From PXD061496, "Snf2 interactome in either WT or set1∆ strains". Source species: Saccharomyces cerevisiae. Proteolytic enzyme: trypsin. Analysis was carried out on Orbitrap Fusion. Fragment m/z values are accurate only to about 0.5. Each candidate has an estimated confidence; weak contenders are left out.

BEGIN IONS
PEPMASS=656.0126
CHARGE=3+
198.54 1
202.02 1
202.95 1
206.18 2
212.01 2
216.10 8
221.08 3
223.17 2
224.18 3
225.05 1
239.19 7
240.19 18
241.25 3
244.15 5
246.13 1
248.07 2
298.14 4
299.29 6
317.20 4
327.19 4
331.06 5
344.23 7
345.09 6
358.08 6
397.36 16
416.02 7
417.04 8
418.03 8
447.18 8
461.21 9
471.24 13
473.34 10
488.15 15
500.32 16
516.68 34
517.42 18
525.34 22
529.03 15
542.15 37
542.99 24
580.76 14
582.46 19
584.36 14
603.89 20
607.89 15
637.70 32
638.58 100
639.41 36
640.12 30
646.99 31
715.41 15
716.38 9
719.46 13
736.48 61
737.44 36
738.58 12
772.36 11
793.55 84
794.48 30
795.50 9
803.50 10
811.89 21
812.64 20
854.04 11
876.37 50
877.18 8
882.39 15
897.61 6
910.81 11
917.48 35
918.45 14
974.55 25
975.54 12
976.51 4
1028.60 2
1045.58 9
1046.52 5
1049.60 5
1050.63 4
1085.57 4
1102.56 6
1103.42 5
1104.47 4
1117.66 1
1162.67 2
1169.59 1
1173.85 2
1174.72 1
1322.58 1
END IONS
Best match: SQKEEISDQKPIE(cam)HIK 25%; else SQKEEISDQKPIEH(cam)IK 20%; else SQKEEISDQK(cam)PIEHIK 20%
Positional isomers that this scan does not fully resolve.
Neutral mass: 1965.016 Da
Assignments for the first candidate:
b2 216.10
b3-17 327.19
b3 344.23
y3 397.36
b4 473.34
y8^2+ 525.34
b5-18 or y14^3+ 584.36
b6 715.41
b6 isotope 716.38
y6 793.55
y6 isotope 794.48
y13^2+ 811.89
b14^2+ 854.04
y14^2+ 876.37
b15^2+ 910.81
b8 917.48
b8 isotope 918.45
b9 1045.58
b9 isotope 1046.52
y8 1049.60
y8 isotope 1050.63